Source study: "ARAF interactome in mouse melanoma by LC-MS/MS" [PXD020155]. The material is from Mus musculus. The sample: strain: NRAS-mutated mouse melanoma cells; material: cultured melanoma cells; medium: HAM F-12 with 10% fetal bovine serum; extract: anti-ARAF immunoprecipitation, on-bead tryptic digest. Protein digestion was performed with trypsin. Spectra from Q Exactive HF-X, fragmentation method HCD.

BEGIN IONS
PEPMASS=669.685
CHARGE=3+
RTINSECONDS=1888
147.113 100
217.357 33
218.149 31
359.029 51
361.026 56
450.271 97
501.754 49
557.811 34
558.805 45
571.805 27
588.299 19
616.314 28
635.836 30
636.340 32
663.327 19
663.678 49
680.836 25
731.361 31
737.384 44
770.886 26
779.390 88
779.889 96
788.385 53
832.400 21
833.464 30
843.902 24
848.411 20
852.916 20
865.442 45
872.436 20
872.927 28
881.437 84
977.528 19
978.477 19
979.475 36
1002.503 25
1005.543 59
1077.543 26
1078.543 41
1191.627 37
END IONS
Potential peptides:
1. LPLRESHTAHQATDFGVK: 0.90
Modified residues: none
Molecular formula: C88H139N27O27
Calculated mass: 2006.0334 Da
Matched intensity: 60%
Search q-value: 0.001
Protein: Plasminogen activator inhibitor 1 (Serpine1, P22777)
Residues: 24-41
Species: Mus musculus
Fragment matches: 147.113 -> y1 | 450.271 -> y4 | 737.384 -> y7 | 865.442 -> y8 | 1002.503 -> y9 | 501.754 -> y9++ | 833.464 -> b7 | 1005.543 -> b9 | 571.805 -> b10++ | 635.836 -> b11++ | 779.390 -> b14++ | 852.916 -> b15++ | 881.437 -> b16++ | 848.411 -> y8-NH3 | 770.886 -> b14-NH3++ | 872.436 -> b16-H2O++ | 872.927 -> b16-NH3++ | 663.678 -> precursor-H2O+++ | 636.340 -> b11++ isotope | 779.889 -> b14++ isotope